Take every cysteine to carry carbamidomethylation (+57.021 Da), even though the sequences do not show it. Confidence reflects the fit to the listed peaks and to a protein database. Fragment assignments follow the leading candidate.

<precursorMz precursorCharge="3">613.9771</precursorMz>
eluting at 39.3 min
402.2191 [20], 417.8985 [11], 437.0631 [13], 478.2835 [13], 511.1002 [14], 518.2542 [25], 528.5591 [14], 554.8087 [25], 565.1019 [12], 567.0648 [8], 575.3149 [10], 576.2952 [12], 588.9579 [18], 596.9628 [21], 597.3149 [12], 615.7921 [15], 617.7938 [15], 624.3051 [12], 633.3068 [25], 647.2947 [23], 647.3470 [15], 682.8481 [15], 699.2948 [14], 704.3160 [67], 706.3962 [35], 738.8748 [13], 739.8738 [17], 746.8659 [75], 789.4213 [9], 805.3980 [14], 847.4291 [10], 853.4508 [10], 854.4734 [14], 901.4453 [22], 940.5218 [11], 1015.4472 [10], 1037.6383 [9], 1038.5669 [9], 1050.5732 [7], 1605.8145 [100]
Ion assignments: y4 = 518.2542; y5 = 647.2947; y6 = 704.3160; y11(2+) = 633.3068; y13(2+) = 746.8659; y14 = 1605.8145; b5 = 575.3149; b11(2+) = 597.3149; y11-H2O(2+) = 624.3051
First choice: SFIQVHLDPVGEDRVE
Confidence: 90%
Next best: none
Mods: none | Formula: C81H126N22O27 | Mass error: -3.7 ppm | Explained intensity: 44% | Cleavage: one end was not made by the enzyme

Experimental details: Source organism: Caulobacter vibrioides NA1000. Recorded for this sample: strain: NA1000; medium: PYE. Protease: trypsin. Tandem mass spectra were obtained on timsTOF Pro.